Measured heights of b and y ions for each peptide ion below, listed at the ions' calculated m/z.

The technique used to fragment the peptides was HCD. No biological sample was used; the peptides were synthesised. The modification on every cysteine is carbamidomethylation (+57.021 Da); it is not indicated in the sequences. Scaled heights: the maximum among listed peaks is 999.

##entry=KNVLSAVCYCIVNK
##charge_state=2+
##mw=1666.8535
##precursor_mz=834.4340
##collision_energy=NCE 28
mz,Rel. Int.,Annotation
147.1128,110,y1
243.1452,160,b2
261.1557,569,y2
342.2136,370,b3
360.2242,320,y3
455.2976,380,b4
473.3082,110,y4
542.3297,110,b5
598.2836,90,b10++
613.3668,230,b6
633.3389,140,y5
654.8256,30,b11++
712.4352,340,b7
770.3865,30,y13++
796.4022,170,y6
872.4658,100,b8
956.4329,579,y7
1035.5292,150,b9
1055.5012,420,y8
1126.5383,340,y9
1195.5598,150,b10
1213.5704,999,y10
1308.6439,320,b11
1326.6544,500,y11
1407.7123,320,b12
1425.7229,290,y12
1521.7552,80,b13
1539.7657,300,y13
$$$$

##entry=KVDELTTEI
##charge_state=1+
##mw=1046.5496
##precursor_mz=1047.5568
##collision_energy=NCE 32
mz,Rel. Int.,Annotation
343.1976,639,b3
472.2402,519,b4
585.3243,999,b5
686.3719,559,b6
787.4196,559,b7
916.4622,699,b8
$$$$

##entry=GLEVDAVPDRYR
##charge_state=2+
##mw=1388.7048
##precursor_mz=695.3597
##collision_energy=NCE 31
mz,Rel. Int.,Annotation
171.1128,91,b2
175.1190,182,y1
300.1554,182,b3
438.7379,999,y7++
494.2834,272,y3
545.7856,272,y9++
585.2878,91,b6
706.3631,182,y5
$$$$